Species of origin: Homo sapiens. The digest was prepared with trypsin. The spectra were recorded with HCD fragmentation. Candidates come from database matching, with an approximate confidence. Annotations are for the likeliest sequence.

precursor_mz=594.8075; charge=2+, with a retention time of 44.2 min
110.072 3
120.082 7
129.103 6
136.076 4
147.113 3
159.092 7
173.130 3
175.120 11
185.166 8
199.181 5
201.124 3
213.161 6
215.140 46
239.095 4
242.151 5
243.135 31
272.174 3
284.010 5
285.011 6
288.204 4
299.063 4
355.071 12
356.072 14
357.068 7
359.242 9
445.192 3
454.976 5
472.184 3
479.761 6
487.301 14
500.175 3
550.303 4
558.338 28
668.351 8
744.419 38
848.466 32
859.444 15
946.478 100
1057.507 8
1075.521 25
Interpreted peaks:
- 175.120: y1 +R
- 288.204: y2 +L
- 359.242: y3 +A
- 487.301: y4 +Q
- 558.338: y5 +A
- 744.419: y6 +W
- 859.444: y7 +D
- 946.478: y8 +S
- 1075.521: y9 +Q[Deamidated]
- 243.135: b2 +IQ[Deamidated]
- 445.192: b4 +SD
- 1057.507: y9-18
- 215.140: a2
- 159.092: imm W
Proposed sequence: IQ[Deamidated]SDWAQALR
Posterior probability: 0.99
Other candidates: -
Molecular formula: C52H81N15O17 | Share of listed intensity explained: 67% | Bond coverage: 9 of 9 | From protein: Proteasomal ATPase-associated factor 1 (PAAF1, Q9BRP4) | Position in protein: 7-16 | Species: Homo sapiens